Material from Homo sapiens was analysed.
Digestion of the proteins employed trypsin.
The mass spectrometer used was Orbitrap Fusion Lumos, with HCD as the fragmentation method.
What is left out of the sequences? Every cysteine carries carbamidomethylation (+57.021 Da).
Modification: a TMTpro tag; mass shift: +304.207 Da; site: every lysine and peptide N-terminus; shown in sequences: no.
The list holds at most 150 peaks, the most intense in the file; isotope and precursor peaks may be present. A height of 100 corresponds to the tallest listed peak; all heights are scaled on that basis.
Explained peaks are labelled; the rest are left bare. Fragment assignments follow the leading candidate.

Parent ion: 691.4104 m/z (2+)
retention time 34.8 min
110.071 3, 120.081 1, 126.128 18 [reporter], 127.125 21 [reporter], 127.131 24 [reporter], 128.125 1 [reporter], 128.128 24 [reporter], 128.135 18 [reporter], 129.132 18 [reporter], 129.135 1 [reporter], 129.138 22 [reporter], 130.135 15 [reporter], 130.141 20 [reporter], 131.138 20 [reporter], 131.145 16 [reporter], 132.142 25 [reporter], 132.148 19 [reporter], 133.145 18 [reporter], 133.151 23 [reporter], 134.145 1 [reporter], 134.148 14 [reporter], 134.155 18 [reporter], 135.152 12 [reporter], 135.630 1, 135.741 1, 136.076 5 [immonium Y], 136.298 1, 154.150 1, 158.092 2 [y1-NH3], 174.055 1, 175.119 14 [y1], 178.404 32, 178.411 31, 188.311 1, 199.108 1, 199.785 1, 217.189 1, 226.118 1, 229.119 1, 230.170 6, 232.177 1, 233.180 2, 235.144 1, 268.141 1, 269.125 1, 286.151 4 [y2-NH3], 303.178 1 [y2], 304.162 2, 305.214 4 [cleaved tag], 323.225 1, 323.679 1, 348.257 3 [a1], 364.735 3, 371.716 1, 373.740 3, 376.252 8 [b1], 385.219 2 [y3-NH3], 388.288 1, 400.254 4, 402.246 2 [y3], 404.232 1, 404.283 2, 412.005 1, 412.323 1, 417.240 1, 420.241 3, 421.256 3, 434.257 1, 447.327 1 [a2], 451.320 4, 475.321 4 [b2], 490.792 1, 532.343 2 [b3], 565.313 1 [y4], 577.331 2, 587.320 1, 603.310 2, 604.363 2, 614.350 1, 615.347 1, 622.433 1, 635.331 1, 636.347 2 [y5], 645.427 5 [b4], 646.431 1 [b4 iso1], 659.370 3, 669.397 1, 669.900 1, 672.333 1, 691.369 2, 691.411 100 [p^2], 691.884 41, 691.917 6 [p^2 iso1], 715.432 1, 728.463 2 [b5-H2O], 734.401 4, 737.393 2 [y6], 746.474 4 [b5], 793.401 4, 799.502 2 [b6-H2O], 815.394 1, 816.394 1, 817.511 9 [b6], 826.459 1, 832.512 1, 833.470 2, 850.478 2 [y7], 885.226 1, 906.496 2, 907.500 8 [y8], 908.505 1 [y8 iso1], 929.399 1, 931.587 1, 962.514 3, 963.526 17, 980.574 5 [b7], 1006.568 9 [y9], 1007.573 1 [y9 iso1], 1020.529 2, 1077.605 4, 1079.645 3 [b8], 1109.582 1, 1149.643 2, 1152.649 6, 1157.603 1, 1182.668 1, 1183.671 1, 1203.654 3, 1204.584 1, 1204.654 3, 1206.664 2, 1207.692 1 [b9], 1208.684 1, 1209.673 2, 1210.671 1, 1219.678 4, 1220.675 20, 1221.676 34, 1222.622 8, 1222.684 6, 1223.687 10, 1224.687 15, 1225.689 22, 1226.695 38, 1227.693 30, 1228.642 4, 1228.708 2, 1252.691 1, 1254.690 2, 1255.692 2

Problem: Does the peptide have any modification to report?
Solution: No, there is none to report.

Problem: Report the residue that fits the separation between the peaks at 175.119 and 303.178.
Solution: The observed gap, 128.059, agrees with the residue mass of glutamine (Q), 128.059.

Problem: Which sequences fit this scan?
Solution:
- AVGLTAYVQR | almost certain